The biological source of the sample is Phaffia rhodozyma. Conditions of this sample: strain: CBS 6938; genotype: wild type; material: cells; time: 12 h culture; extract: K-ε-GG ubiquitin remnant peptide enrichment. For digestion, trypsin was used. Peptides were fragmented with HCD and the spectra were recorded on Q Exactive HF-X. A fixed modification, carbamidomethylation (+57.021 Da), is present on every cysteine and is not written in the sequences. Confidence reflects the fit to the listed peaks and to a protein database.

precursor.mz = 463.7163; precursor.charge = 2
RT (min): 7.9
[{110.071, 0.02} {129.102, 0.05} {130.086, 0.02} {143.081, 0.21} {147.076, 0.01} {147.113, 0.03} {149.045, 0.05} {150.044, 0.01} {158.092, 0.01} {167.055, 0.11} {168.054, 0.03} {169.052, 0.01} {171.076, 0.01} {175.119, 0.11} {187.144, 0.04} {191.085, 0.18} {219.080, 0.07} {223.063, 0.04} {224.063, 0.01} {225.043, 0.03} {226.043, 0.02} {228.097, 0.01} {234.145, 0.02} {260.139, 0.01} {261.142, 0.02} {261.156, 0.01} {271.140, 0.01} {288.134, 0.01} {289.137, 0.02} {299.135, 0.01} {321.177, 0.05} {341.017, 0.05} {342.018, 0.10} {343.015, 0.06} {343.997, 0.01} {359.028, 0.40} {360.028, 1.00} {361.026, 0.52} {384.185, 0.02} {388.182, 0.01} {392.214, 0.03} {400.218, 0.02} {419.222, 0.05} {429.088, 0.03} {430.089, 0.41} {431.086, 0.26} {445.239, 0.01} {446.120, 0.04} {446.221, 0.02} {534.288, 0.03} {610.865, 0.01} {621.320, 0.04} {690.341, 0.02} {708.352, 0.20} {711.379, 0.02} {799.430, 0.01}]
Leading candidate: SMSSAAASSK (confident)
Modifications: none
Precursor error: +0.6 ppm
Cleavages seen: 7 of 9
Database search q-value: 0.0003
Protein's organism: Phaffia rhodozyma
Measured neutral mass: 925.418 Da
Order not fixed by the main ion series: S1-M2
What each peak is: {"129.102": "y1-H2O", "130.086": "y1-NH3", "147.113": "y1", "191.085": "a2", "219.080": "b2", "234.145": "y2", "321.177": "y3", "392.214": "y4", "445.239": "y5-H2O", "446.221": "y5-NH3", "534.288": "y6", "621.320": "y7", "690.341": "y8-H2O", "708.352": "y8"}